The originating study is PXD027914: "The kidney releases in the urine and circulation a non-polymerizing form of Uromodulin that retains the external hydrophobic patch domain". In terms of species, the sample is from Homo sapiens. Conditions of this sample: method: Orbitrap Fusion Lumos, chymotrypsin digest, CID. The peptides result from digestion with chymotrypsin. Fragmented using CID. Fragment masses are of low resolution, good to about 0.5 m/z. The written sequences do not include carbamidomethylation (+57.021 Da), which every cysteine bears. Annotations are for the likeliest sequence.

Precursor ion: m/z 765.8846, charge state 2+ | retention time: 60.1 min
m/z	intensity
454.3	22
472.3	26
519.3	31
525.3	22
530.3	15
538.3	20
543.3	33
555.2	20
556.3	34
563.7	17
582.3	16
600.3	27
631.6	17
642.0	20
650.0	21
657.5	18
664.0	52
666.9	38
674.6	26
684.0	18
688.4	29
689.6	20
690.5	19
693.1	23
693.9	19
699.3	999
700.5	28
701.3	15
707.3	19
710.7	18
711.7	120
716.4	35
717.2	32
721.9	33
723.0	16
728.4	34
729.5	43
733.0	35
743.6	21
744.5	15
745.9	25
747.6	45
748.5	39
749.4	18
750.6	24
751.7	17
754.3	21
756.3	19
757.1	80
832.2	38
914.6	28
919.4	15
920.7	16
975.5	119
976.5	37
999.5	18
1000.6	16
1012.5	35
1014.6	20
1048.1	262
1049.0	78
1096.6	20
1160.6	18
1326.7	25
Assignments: 519.3: y4, 538.3: b6-H2O, 556.3: b6, 600.3: y5-H2O, 666.9: y12++, 716.4: y13++, 975.5: y8, 976.5: y8 13C, 1012.5: b10, 1326.7: b13
Peptide: VVATGQPEMVKGEW
Match confidence: 90%
Molecular formula: C68H107N17O21S
Monoisotopic mass: 1529.7548 Da
Explained intensity: 13%
Bond coverage: 5 of 13
Protein match: C-1-tetrahydrofolate synthase, cytoplasmic (MTHFD1, P11586)
Location: 213-226
Species: Homo sapiens
Order not fixed by the main ion series: A3-Q6, P7-V10, K11-E13